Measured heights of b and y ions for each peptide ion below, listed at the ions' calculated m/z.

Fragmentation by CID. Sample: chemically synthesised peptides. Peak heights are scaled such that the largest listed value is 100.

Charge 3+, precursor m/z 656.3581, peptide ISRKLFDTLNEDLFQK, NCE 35
275.171 5 y2
299.705 2 b5 2+
357.224 4 b3
373.240 6 b6 2+
422.240 17 y3
430.753 39 b7 2+
447.222 2 y7 2+
481.277 9 b8 2+
485.319 5 b4
503.764 4 y8 2+
535.324 38 y4
537.819 28 b9 2+
554.288 3 y9 2+
594.840 12 b10 2+
598.404 14 b5
611.801 2 y10 2+
650.351 11 y5
659.362 1 b11 2+
685.335 3 y11 2+
716.875 65 b12 2+
745.472 13 b6
773.417 30 b13 2+
779.393 36 y6
805.925 1 y13 2+
846.951 27 b14 2+
860.499 20 b7
883.975 3 y14 2+
893.436 100 y7
910.981 44 b15 2+
927.491 6 y15 2+
961.547 12 b8
1006.520 16 y8
1074.631 7 b9
1107.568 18 y9
1222.595 4 y10

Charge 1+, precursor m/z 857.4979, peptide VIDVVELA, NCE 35
328.187 2 b3
427.255 5 b4
526.324 8 b5
645.345 2 y6
655.366 41 b6
768.450 100 b7

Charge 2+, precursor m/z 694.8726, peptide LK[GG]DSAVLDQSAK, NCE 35
305.182 4 y3
356.229 13 b2
416.232 8 y8 2+
433.241 13 y4
471.256 18 b3
517.262 2 y10 2+
548.267 26 y5
558.288 3 b4
586.301 2 b10 2+
629.325 19 b5
638.331 31 y11 2+
661.352 44 y6
728.394 21 b6
760.420 26 y7
831.457 14 y8
841.478 11 b7
918.489 32 y9
956.505 12 b8
1033.516 100 y10
1084.563 4 b9
1171.595 2 b10
1242.632 5 b11